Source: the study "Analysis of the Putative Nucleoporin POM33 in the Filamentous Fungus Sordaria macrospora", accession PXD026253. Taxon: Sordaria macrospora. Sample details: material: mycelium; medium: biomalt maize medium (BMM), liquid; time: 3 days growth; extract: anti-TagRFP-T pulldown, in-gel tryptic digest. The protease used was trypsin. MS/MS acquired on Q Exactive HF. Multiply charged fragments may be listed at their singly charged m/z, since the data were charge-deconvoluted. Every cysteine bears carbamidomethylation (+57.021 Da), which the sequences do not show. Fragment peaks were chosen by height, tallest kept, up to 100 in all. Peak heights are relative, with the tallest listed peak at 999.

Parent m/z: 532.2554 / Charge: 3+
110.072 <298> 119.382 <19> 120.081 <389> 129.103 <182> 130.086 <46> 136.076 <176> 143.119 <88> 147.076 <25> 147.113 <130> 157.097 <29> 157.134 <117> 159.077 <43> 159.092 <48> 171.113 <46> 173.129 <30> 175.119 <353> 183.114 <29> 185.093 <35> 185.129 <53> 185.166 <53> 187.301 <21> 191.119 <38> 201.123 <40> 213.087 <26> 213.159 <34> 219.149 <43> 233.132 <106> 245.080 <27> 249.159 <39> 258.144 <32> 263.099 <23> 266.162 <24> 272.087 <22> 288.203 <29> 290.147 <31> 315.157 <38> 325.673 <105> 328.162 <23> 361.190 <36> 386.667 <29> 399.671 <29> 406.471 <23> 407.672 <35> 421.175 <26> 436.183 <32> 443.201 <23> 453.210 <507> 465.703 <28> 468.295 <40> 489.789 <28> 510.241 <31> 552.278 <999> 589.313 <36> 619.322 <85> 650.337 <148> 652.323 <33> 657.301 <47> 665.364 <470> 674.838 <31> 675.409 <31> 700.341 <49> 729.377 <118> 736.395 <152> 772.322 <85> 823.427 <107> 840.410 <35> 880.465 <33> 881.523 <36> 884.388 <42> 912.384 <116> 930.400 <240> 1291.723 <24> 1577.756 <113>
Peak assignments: 175.119 y(1) +R; 290.147 y(2) +D; 453.210 y(3) +Y; 552.278 y(4) +V; 665.364 y(5) +I; 736.395 y(6) +A; 823.427 y(7) +S; 266.162 b(2) +HK; 657.301 b(5) +DEF; 772.322 b(6) +D; 386.667 b(6) 2+; 930.400 b(8) +SA; 465.703 b(8) 2+; 436.183 y(3)-NH3; 421.175 b(7)-H2O 2+; 912.384 b(8)-H2O; 157.134 int(AI-CO); 159.077 int(SA); 185.129 int(AI); 185.166 int(IV-CO); 213.159 int(IV); 245.080 int(DE); 110.072 immonium H; 120.081 immonium F; 136.076 immonium Y
Peptide: HKDEFDSAIVYDR - near certain
Modifications: none
Calculated mass: 1593.7423 Da
Precursor mass error: +1.3 ppm
Explained intensity: 65%
Bonds covered: 9 of 12
Protein's organism: Sordaria macrospora
Precursor neutral mass: 1593.744 Da
Residues whose order the peaks leave open: H1-K2, D3-F5